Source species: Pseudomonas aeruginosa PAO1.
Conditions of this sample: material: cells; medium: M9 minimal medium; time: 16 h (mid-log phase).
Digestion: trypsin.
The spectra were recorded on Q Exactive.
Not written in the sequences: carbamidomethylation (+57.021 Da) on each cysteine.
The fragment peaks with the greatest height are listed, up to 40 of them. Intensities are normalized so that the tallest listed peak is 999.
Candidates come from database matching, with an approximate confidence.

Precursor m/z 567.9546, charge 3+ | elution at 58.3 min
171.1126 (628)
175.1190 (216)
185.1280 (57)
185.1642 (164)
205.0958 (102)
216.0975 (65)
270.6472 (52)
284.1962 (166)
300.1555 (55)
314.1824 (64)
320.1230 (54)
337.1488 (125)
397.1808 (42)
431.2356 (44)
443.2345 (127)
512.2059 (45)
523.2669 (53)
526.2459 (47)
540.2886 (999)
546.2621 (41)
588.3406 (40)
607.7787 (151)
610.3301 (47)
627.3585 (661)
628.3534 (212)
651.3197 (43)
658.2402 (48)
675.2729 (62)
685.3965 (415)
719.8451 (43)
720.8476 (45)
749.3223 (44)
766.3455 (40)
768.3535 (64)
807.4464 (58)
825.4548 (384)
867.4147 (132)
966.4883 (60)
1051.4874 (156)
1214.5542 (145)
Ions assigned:
627.3585,y5
171.1126,b2
825.4548,y7
175.1190,y1
314.1824,y5²⁺
807.4464,y7-H2O
300.1555,b3
610.3301,y5-NH3
431.2356,y3
Matches:
1) AVEAAGYSQPTPVQQR, 90%
Modified residues: none
Monoisotopic mass: 1700.8482 Da
Error: -3.7 ppm
Share of listed intensity explained: 36%
Protein: ATP-dependent RNA helicase RhlE (rhlE, Q9I689)
Position in protein: 15-30